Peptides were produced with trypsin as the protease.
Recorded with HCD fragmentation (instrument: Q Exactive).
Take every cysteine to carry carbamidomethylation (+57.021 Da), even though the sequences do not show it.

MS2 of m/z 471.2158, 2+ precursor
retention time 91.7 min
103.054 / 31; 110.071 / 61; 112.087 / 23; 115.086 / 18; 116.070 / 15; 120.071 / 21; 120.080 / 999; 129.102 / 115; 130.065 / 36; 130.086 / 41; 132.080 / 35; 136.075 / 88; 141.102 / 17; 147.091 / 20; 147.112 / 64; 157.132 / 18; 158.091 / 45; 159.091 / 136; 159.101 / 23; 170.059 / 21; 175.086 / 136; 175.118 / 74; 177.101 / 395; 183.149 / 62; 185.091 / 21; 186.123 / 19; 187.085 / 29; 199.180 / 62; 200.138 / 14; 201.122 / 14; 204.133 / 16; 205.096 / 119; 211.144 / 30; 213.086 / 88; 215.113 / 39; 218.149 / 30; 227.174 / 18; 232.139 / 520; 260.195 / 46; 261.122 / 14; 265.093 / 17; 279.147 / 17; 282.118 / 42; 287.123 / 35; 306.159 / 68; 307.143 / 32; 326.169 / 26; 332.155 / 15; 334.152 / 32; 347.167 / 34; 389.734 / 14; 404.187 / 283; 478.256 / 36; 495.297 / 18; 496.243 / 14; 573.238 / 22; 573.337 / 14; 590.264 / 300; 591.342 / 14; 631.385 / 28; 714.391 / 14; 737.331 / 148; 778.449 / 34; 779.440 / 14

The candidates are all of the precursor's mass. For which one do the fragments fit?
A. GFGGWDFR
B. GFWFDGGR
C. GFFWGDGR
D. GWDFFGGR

C, namely GFFWGDGR. b and y ions matched: 3 for A, 5 for B, 7 for C and 2 for D.

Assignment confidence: high
Assignments:
120.080: Imm-F
232.139: y2
177.101: a2
590.264: y5
404.187: y4
737.331: y6
159.091: Imm-W
205.096: b2
175.118: y1
158.091: y1-NH3
215.113: y2-NH3
287.123: y5-NH3++
347.167: y3
334.152: b3-H2O
187.085: b2-H2O
112.087: Imm-R-NH3
573.238: y5-NH3